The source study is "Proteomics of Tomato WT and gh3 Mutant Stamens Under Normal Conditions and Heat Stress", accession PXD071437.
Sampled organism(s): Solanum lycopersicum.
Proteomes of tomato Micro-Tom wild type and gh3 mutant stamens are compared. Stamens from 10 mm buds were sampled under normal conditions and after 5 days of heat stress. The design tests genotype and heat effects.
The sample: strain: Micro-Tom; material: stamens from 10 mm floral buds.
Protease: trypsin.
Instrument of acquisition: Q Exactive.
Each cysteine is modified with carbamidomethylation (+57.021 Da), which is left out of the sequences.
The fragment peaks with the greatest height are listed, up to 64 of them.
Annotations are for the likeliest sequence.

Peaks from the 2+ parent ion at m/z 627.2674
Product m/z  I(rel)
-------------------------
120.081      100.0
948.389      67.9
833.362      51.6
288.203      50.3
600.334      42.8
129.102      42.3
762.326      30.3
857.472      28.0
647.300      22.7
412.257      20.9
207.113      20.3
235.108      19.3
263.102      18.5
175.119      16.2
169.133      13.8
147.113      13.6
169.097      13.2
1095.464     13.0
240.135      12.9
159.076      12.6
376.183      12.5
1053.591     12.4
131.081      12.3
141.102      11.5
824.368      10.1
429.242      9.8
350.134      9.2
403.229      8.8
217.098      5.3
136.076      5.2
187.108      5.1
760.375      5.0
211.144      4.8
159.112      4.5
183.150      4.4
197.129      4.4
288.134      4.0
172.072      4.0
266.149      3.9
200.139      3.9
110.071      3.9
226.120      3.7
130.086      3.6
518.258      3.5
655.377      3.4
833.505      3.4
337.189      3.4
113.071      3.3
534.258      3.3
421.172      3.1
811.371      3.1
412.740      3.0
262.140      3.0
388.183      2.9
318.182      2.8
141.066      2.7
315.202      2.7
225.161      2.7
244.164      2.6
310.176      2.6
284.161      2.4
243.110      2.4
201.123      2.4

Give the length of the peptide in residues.
The peptide is 11 residues long.

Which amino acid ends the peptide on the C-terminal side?
Arginine [R].

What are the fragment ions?
y1 +R: 175.119
y2 +I: 288.203
y3 +D: 403.229
y4 +D: 518.258
y5 +E: 647.300
y6 +D: 762.326
y7 +A: 833.362
y8 +D: 948.389
y9 +F: 1095.464
b2 +AS: 159.076
b4 +FD: 421.172
b2-H2O: 141.066
b3-H2O: 288.134
a2: 131.081
int(SF-CO): 207.113
int(SF-H2O): 217.098
int(SF): 235.108
int(FD): 263.102
int(SFD): 350.134
F immonium: 120.081

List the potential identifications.
ASFDADEDDIR
Confidence: very strong, 99%
Not ruled out: none in contention